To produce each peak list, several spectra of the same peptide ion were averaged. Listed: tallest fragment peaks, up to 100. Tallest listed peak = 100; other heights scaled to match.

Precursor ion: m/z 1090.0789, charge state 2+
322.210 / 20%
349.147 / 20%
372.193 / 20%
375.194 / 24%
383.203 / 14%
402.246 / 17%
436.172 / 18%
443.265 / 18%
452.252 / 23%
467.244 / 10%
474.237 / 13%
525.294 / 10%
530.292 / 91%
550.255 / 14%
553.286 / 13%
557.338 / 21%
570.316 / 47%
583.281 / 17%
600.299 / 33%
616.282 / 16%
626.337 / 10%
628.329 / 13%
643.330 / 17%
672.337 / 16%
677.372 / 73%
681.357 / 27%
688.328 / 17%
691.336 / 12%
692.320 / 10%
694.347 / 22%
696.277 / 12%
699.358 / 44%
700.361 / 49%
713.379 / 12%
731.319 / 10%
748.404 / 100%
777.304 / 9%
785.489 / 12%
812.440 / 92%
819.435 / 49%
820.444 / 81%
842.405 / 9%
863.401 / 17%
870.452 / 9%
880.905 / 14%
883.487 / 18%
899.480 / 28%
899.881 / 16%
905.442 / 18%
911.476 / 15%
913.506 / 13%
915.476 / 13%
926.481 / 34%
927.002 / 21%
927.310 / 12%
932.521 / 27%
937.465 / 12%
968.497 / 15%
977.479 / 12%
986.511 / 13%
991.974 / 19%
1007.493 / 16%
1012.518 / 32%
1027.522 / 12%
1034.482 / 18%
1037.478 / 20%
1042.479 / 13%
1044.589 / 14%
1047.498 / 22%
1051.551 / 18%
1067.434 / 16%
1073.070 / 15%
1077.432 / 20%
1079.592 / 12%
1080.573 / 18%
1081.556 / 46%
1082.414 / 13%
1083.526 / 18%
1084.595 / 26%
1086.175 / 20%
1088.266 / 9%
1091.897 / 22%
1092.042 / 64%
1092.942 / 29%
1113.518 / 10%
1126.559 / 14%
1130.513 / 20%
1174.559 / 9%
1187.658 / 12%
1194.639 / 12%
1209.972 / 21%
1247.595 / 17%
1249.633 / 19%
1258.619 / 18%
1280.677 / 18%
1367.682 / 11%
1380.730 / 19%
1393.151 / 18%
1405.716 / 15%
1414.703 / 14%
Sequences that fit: {"VGATLQEISSNFIAAFQNIR": "99%"}
Intensity explained: 38%
Backbone bonds with an ion: 12 of 19
Order not shown by the fragments: V1-Q6, N18-R20
Marked peaks: {"y6": 748.404, "b8": 812.440, "y4": 530.292, "y5": 677.372, "y7": 819.435, "b6": 570.316, "p-NH3(2+)": 1081.556, "b7": 699.358, "b9": 899.480, "y8": 932.521, "b7-H2O": 681.357, "internal NFI": 375.194, "internal SNF": 349.147, "y11": 1280.677, "internal SSNF": 436.172, "b11-NH3": 1083.526, "y3": 402.246, "b12": 1247.595, "b10-H2O": 968.497, "b14-NH3": 1414.703, "b6-NH3": 553.286, "b10": 986.511, "y8-NH3": 915.476, "y9": 1079.592, "y12": 1367.682}

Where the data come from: The biological material was derived from Zea mays. Fragmentation = CID.